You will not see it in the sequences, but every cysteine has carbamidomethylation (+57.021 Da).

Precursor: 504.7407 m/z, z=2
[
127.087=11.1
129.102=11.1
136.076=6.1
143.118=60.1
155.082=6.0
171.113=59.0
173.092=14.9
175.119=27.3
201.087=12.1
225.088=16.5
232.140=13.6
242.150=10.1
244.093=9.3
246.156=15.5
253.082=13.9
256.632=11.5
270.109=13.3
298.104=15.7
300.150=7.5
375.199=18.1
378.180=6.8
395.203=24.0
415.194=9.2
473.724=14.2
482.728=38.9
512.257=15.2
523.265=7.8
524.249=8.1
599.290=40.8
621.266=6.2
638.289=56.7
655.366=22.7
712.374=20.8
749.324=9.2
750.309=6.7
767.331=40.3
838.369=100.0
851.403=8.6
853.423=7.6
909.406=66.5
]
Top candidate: VAAENQ(+0.98)YGR
How sure: 70%
Alternatives: VAAEN(+0.98)QYGR, 30%
The peaks do not settle the modification site.
Source protein: Titin (TTN, Q8WZ42); Organism: Homo sapiens; Observed mass: 1007.467 Da
Matched peaks (first sequence):
[
127.087=11.1 (n/a)
129.102=11.1 (n/a)
136.076=6.1 (Imm-Y)
143.118=60.1 (a2)
155.082=6.0 (n/a)
171.113=59.0 (b2)
173.092=14.9 (int. AE-CO)
175.119=27.3 (y1)
201.087=12.1 (int. AE)
225.088=16.5 (n/a)
232.140=13.6 (y2)
242.150=10.1 (b3)
244.093=9.3 (int. EN)
246.156=15.5 (n/a)
253.082=13.9 (n/a)
256.632=11.5 (n/a)
270.109=13.3 (n/a)
298.104=15.7 (n/a)
300.150=7.5 (n/a)
375.199=18.1 (n/a)
378.180=6.8 (y3-NH3)
395.203=24.0 (y3)
415.194=9.2 (n/a)
473.724=14.2 (n/a)
482.728=38.9 (n/a)
512.257=15.2 (n/a)
523.265=7.8 (n/a)
524.249=8.1 (y4)
599.290=40.8 (n/a)
621.266=6.2 (y5-NH3)
638.289=56.7 (y5)
655.366=22.7 (n/a)
712.374=20.8 (n/a)
749.324=9.2 (y6-H2O)
750.309=6.7 (y6-NH3)
767.331=40.3 (y6)
838.369=100.0 (y7)
851.403=8.6 (n/a)
853.423=7.6 (n/a)
909.406=66.5 (y8)
]

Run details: This sample is of Homo sapiens origin. Sample conditions: clinical group: histologically normal; time: adult; material: heart; extract: basic reversed-phase peptide fractionation; method: basic reversed-phase fractionation, LTQ Orbitrap Elite; fraction: 16. Digestion: trypsin. Fragmentation by HCD.